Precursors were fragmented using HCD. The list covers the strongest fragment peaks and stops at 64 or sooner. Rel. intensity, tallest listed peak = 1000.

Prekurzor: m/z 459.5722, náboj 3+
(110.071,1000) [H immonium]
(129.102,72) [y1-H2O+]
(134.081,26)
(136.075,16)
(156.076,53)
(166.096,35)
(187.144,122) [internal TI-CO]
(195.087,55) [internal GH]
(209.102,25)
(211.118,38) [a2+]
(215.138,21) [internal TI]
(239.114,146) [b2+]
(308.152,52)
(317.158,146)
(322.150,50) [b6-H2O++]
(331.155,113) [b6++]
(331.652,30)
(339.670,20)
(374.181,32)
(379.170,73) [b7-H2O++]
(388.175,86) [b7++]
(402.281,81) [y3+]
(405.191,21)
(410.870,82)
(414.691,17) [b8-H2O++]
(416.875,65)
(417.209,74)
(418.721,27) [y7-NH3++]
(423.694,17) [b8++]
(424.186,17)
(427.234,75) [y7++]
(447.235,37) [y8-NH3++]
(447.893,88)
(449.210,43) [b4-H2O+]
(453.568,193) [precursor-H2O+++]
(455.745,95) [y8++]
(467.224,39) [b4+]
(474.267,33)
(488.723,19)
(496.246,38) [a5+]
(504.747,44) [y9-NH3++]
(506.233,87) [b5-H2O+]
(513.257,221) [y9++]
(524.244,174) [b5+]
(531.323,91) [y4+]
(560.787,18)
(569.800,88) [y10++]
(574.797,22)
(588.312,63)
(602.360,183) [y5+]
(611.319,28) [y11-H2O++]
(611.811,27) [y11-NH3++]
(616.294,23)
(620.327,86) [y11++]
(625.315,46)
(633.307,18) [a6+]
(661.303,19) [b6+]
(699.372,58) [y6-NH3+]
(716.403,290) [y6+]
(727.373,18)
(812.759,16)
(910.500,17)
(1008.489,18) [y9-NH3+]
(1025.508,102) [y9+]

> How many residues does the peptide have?
Residue count: 12.

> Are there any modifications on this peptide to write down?
Yes, the peptide bears deamidation on N4.

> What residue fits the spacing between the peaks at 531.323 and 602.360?
Observed 71.037, residue mass 71.037, matched to alanine (A).

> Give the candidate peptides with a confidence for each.
#1 HTIN(deam)GHNAEVRK | firm, 99%